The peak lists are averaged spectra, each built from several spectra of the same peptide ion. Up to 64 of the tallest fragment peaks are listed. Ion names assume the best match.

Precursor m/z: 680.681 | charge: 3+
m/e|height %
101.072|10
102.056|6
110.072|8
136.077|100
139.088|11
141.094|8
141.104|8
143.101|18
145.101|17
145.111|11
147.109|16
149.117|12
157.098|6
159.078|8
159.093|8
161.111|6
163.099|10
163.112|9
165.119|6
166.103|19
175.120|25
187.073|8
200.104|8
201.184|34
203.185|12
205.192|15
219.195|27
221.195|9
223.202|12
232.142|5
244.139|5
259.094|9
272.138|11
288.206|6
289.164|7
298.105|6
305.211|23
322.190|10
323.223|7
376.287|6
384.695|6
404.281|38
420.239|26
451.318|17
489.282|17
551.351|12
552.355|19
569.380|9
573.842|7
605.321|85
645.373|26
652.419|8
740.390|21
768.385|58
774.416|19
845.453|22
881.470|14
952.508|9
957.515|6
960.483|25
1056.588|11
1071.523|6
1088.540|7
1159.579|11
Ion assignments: Q immonium at 101.072, E immonium at 102.056, Y immonium at 136.077, int(GV) at 157.098, int(N[+0.9840]A-CO) at 159.078, y1 at 175.120, int(N[+0.9840]A) at 187.073, int(AQ) at 200.104, y2-NH3 at 272.138, y2 at 289.164, cleaved tag at 305.211, b1 at 420.239, y4 at 489.282, b3 at 605.321, y6 at 645.373, a4 at 740.390, b4 at 768.385, y7 at 774.416, y8 at 845.453, b5 at 881.470, b6 at 952.508, y9 at 960.483, y10-NH3 at 1071.523, y10 at 1088.540, y11 at 1159.579
Match: [+304.2054]-DANYIAQN[+0.9840]AEGVTVNR (high, 99%)
Mods: an iTRAQ 8-plex tag on the N-terminus and deamidation on N8; Elemental formula: C79[13C]7H138N25[15N]O31; Explained intensity: 55%; Protein: Formate dehydrogenase-O major subunit (fdoG, P32176); Position in protein: 142-157; Protein's organism: Escherichia coli; Stretches of unproven order: A2-N3, G11-V12, T13-V14

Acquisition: The origin of the sample is Escherichia coli. The experiment used HCD for fragmentation.